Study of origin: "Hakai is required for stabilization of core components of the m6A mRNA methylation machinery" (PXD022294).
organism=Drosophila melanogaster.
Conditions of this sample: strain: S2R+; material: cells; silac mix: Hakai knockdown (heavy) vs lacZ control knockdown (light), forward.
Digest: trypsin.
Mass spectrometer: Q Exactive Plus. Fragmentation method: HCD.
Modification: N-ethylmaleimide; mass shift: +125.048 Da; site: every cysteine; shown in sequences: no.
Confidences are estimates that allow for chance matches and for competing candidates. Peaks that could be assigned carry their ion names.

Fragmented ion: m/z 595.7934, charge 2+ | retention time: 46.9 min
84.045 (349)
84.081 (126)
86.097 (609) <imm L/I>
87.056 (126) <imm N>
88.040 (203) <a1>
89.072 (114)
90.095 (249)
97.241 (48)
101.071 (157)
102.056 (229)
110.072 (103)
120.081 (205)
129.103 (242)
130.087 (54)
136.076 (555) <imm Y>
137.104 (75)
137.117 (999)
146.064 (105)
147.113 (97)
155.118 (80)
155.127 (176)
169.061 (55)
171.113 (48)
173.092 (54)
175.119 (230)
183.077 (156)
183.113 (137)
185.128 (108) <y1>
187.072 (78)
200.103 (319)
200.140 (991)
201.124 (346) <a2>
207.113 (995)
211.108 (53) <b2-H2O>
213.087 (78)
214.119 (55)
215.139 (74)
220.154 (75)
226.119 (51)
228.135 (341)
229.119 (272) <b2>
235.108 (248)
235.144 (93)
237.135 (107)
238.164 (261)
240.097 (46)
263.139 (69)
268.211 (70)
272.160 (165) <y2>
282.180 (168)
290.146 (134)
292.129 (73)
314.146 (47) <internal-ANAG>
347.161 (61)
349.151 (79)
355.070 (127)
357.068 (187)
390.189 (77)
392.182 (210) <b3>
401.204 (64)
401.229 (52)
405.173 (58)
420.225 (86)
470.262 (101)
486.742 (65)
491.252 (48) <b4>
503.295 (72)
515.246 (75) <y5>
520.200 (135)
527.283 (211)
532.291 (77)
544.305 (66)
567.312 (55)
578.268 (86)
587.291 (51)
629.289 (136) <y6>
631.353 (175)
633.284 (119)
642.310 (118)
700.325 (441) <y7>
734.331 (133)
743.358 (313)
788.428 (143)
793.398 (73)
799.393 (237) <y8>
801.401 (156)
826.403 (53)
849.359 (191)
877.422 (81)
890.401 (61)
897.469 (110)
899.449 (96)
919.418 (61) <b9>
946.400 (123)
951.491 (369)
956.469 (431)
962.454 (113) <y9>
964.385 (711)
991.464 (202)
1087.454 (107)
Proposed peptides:
1) DLYVANAGDSR[+10.0083] [moderate]
Observed mass: 1189.572 Da